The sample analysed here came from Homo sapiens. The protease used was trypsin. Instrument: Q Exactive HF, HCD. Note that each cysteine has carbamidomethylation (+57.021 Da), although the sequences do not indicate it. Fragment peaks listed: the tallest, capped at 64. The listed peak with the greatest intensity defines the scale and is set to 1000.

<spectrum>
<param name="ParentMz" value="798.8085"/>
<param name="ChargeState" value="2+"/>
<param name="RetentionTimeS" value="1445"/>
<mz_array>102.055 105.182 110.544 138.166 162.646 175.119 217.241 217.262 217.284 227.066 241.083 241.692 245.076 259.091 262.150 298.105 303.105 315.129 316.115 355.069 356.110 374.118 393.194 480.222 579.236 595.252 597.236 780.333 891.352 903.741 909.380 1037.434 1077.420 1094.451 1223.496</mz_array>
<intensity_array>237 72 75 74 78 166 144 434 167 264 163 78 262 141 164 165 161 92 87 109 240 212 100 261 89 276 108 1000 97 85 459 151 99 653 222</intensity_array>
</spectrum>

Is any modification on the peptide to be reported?
No reportable modification.

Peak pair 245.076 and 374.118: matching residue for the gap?
Observed difference: 129.042. Matching residue: glutamate (E). Residue mass: 129.043.

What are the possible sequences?
1. EDEEGQEGQDSMSR	99%

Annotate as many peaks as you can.
175.119 = y1, 262.150 = y2, 393.194 = y3, 480.222 = y4, 595.252 = y5, 780.333 = y7, 909.380 = y8, 1037.434 = y9, 1094.451 = y10, 1223.496 = y11, 245.076 = b2, 374.118 = b3, 891.352 = y8-H2O, 1077.420 = y10-NH3, 227.066 = b2-H2O, 356.110 = b3-H2O, 102.055 = a1, 241.083 = EE-H2O internal, 259.091 = EE internal, 298.105 = EEG-H2O internal, 315.129 = EGQ internal, 316.115 = EEG internal

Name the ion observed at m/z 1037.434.
Identity of m/z 1037.434: y9 - the last 9 residues (QEGQDSMSR), charge 1+.

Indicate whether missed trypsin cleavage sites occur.
No missed cleavages.